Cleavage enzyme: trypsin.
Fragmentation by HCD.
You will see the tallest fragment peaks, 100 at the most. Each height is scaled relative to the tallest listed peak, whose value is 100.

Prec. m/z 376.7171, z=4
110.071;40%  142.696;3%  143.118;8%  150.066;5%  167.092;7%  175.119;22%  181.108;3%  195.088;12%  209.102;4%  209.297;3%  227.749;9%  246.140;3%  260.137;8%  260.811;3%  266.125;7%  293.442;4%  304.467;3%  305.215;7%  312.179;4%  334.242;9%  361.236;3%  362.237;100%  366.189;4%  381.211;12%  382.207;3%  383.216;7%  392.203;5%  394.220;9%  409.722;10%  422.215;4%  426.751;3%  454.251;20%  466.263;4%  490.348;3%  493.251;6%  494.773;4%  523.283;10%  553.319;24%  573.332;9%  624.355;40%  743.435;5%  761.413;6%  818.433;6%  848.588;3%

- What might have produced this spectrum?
  1) (tmtpro)-GPGGLGHAVAAHR [near certain]

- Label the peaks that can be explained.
  - 110.07: immonium H
- 167.09: internal-GH-CO
- 175.12: y_1+
- 181.11: internal-HA-CO
- 195.09: internal-GH
- 209.10: internal-HA
- 266.13: internal-GHA
- 305.22: cleaved tag
- 312.18: y_2+
- 334.24: a_1+
- 362.24: b_1+
- 366.19: y_3-NH3+
- 381.21: y_7++
- 382.21: internal-PGGLG
- 383.22: y_3+
- 409.72: y_8++
- 454.25: y_4+
- 466.26: y_9++
- 494.77: y_10++
- 523.28: y_11++
- 553.32: y_5+
- 573.33: b_4+
- 624.36: y_6+
- 743.44: b_6+
- 761.41: y_7+
- 818.43: y_8+

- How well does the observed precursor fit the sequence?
  The computed m/z is 376.7170; the error is therefore +0.1 ppm.

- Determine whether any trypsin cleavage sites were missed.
  Zero missed sites.

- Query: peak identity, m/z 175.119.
  It is y_1+ at m/z 175.119: the last residue (R), charge 1+.